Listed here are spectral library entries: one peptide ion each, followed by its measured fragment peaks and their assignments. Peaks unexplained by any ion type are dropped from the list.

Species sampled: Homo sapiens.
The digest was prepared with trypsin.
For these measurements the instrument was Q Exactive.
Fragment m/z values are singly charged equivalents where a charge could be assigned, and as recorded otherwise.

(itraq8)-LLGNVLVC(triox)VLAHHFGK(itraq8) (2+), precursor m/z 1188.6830
110.07 31 Imm-H
305.21 26 whole tag
390.30 8 a1
418.30 81 b1
451.32 19 y1
503.39 7 a2
508.34 35 y2
531.38 48 b2
588.40 13 b3
655.41 29 y3
702.44 47 b4
773.52 14 a5
792.47 57 y4
801.51 66 b5
914.60 69 b6
929.53 76 y5
1000.56 67 y6
1013.67 100 b7
1113.65 69 y7
1212.72 25 y8
1363.71 25 y9
1462.78 8 y10
1575.85 8 y11
1845.99 7 y14
2376.37 70 parent
How sure: high